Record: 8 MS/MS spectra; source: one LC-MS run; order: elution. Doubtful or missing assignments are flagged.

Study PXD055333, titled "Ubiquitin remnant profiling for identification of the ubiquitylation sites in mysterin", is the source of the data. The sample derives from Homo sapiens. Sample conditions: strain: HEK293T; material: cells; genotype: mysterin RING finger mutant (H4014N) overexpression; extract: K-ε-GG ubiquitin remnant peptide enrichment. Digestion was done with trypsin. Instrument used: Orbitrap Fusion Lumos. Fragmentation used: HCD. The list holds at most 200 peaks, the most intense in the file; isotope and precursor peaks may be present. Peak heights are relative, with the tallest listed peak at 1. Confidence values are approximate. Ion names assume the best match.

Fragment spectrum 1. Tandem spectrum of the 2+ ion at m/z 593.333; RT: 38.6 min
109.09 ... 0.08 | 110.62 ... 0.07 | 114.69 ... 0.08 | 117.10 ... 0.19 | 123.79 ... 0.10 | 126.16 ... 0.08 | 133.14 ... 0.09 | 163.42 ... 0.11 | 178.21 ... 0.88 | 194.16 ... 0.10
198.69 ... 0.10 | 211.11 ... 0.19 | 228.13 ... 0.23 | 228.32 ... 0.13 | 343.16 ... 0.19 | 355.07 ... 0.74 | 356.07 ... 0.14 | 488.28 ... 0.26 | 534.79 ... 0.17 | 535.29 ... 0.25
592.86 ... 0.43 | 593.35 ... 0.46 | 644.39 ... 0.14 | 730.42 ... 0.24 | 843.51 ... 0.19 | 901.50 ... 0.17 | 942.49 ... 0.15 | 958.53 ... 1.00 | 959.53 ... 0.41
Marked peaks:
- 488.28: y4
- 730.42: y5 +K[GG]
- 843.51: y6 +I
- 958.53: y7 +D
- 228.13: b2 +VQ
- 343.16: b3 +D
- 535.29: y8-NH3^2+
- 211.11: b2-NH3
- 959.53: y7 isotope
Sequence: VQDIK[GG]NNLK
ID confidence: probable, 95%
Next best: none found
Elemental formula: C50H88N16O17
Backbone bonds with an ion: 4 of 8
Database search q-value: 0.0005
Measured neutral mass: 1184.651 Da

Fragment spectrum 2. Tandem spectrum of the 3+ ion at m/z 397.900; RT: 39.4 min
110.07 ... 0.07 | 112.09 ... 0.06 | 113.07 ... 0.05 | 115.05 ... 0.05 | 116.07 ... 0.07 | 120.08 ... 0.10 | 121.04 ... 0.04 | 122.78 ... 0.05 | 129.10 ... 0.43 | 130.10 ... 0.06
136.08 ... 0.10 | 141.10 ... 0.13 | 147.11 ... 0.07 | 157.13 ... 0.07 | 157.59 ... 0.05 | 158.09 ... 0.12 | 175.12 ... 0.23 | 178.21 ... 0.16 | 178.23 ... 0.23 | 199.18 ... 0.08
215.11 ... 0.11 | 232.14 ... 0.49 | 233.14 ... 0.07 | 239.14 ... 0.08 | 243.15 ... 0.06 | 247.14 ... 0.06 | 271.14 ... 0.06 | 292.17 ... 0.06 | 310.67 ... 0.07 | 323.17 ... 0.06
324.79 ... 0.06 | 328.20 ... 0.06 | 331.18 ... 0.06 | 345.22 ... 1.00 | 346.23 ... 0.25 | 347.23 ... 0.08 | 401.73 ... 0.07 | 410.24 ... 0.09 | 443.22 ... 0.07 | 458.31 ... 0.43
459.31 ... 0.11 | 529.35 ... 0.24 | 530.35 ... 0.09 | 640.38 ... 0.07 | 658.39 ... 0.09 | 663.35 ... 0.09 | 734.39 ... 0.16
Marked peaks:
- 175.12: y1 +R
- 232.14: y2 +G
- 345.22: y3 +L
- 458.31: y4 +L
- 529.35: y5 +A
- 658.39: y6 +E
- 292.17: b2 +KY
- 663.35: b4 +K[GG]E
- 734.39: b5 +A
- 158.09: y1-NH3
- 215.11: y2-NH3
- 328.20: y3-NH3
- 640.38: y6-H2O
- 323.17: b4-H2O^2+
- 443.22: internal K[GG]EA
- 112.09: imm R-NH3
- 136.08: imm Y
- 233.14: y2 isotope
- 346.23: y3 isotope
- 347.23: y3 2nd isotope
- 459.31: y4 isotope
- 530.35: y5 isotope
Sequence: KYK[GG]EALLGR
ID confidence: secure, 98%
Next best: none found
Elemental formula: C53H90N16O15
Backbone bonds with an ion: 7 of 8
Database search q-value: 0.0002
Measured neutral mass: 1190.678 Da

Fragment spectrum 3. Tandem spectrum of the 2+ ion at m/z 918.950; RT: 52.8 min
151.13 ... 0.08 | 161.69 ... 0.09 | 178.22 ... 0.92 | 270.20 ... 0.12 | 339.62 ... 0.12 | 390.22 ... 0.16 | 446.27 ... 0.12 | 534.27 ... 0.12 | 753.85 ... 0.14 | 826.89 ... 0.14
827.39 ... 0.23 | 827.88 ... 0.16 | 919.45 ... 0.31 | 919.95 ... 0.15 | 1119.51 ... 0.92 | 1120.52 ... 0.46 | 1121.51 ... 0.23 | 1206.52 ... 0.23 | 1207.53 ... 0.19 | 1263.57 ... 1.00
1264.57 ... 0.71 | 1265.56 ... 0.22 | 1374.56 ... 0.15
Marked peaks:
- 446.27: y4
- 1119.51: y10
- 1206.52: y11 +S
- 1263.57: y12 +G
- 826.89: y14^2+ +FK[GG]
- 390.22: internal FK[GG]
- 827.39: y14^2+ isotope
- 1120.52: y10 isotope
- 1121.51: y10 2nd isotope
- 1207.53: y11 isotope
- 1264.57: y12 isotope
- 1265.56: y12 2nd isotope
Sequence: AIFK[GG]GSPC[Carbamidomethyl]SEEAGTLR
ID confidence: probable, 90%
Next best: none found
Elemental formula: C77H125N23O27S
Backbone bonds with an ion: 5 of 15
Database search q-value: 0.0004
Measured neutral mass: 1835.885 Da

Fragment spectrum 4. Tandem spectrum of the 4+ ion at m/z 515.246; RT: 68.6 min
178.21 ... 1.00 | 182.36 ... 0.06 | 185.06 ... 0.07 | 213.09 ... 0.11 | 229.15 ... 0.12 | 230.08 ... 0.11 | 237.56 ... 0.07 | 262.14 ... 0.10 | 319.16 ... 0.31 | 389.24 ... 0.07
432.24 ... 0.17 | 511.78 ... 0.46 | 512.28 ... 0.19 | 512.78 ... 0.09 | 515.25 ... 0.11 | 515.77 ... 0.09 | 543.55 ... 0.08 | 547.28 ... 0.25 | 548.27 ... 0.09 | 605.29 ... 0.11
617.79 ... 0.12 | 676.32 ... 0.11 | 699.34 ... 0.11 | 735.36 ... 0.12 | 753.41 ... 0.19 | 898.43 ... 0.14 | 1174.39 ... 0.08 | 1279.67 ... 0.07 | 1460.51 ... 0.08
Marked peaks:
- 262.14: y2 +DK
- 319.16: y3 +G
- 432.24: y4 +L
- 547.28: y5 +D
- 676.32: y6 +E
- 230.08: b2 +DN
- 617.79: b10-NH3^2+
Sequence: DNPK[GG]IVHAFDMEDLGDK
ID confidence: probable, 90%
Next best: none found
Elemental formula: C88H136N24O31S
Backbone bonds with an ion: 6 of 16
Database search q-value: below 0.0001
Measured neutral mass: 2056.955 Da

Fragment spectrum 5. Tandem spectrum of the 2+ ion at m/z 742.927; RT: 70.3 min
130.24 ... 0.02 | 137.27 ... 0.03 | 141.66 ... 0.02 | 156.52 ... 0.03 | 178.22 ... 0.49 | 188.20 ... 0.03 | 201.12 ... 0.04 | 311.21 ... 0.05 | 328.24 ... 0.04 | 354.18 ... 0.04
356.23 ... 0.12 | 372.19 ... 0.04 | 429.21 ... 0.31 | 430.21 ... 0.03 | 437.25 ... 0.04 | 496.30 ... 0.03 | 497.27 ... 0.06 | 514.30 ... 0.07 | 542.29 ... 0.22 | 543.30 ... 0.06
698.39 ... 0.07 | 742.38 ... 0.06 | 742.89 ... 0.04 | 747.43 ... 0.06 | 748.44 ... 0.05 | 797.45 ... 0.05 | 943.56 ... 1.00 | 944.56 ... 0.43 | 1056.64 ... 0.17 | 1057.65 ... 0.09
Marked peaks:
- 747.43: y7
- 943.56: y9 +PV
- 1056.64: y10 +I
- 429.21: b3 +DAK[GG]
- 542.29: b4 +I
- 514.30: a4
- 328.24: internal K[GG]I-CO
- 356.23: internal K[GG]I
- 430.21: b3 isotope
- 543.30: b4 isotope
- 748.44: y7 isotope
- 944.56: y9 isotope
- 1057.65: y10 isotope
Sequence: DAK[GG]IPVSGPFLVK
ID confidence: probable, 90%
Next best: none found
Elemental formula: C69H113N17O19
Backbone bonds with an ion: 3 of 12
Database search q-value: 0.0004
Measured neutral mass: 1483.839 Da

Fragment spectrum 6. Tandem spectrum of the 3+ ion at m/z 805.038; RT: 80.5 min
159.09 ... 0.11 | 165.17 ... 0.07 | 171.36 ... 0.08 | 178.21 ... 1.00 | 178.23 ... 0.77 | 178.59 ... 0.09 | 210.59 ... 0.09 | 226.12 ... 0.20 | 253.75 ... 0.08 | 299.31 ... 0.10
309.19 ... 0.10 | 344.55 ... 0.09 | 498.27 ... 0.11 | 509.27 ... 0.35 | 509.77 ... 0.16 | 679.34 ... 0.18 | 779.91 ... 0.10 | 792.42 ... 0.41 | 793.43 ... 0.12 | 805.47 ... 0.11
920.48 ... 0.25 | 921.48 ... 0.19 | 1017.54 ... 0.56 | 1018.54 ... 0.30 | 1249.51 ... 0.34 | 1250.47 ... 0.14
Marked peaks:
- 679.34: y4
- 792.42: y5 +L
- 920.48: y6 +Q
- 1017.54: y7 +P
- 509.27: y7^2+
- 1249.51: b10
- 226.12: internal PQ
- 159.09: imm W
- 509.77: y7^2+ isotope
- 793.43: y5 isotope
- 1018.54: y7 isotope
Sequence: SDWEVKEEMDFPQLMK[GG]MR
ID confidence: probable, 90%
Next best: none found
Elemental formula: C104H161N27O33S3
Backbone bonds with an ion: 5 of 17
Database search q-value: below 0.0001
Measured neutral mass: 2412.092 Da

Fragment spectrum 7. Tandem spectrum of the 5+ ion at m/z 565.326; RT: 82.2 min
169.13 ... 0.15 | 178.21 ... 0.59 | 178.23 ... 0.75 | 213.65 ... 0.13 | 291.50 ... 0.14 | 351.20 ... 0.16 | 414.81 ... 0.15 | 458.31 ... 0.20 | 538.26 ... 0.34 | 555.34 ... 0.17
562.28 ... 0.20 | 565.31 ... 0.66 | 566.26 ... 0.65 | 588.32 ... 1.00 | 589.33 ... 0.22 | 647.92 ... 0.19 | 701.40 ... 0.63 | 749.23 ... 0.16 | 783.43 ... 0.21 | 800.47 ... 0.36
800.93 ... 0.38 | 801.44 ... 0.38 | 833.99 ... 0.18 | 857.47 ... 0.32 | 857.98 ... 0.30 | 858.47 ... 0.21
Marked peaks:
- 588.32: y4
- 701.40: y5 +L
- 351.20: y5^2+
- 800.47: y6 +V
- 555.34: y9^2+ +PVL
- 800.93: b14^2+
- 857.47: b15^2+ +I
- 857.98: b15^2+ isotope
Sequence: NELHNLLDKPQLQGIPVLVLGNK[GG]R
ID confidence: uncertain, 60%
Next best: none found
Measured neutral mass: 2821.594 Da

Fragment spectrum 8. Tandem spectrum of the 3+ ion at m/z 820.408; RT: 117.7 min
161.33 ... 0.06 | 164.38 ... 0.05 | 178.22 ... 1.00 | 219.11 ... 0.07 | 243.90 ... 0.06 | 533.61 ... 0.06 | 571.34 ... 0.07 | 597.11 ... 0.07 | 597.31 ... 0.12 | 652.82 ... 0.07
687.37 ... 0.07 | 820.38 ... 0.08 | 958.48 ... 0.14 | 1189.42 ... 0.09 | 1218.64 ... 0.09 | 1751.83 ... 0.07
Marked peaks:
- 597.31: y5
- 958.48: y8 +ITM[Oxidation]
- 1218.64: y10 +FI
- 219.11: b2 +AF
Sequence: AFNTFIDDVFAFIITM[Oxidation]PTSHR
ID confidence: uncertain, 60%
Next best: none found
Measured neutral mass: 2458.202 Da